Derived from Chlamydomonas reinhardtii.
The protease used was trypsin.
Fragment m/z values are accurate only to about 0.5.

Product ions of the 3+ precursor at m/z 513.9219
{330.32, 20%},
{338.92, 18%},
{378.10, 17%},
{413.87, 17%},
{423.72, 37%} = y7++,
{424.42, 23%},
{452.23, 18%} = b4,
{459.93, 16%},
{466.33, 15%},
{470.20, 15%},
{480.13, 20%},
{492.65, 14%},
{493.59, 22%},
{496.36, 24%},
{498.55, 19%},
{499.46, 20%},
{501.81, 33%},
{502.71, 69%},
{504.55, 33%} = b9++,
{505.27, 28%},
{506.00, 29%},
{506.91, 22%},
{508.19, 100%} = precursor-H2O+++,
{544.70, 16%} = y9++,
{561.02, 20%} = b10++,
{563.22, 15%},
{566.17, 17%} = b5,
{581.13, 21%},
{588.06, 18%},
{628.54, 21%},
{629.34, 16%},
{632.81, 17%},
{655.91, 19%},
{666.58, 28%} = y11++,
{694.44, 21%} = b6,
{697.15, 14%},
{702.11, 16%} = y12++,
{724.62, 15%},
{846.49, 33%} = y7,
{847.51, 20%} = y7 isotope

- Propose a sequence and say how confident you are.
  HANENKPTDIIC(+57.02)K
Chance of being right: 98%

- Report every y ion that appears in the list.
  y7, y9, y11 and y12.

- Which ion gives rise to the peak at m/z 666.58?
  Ion: y11++. m/z: 666.58. Corresponds to the last 11 residues (NENKPTDIICK), charge 2+.

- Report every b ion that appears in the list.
  b4, b5, b6, b9 and b10.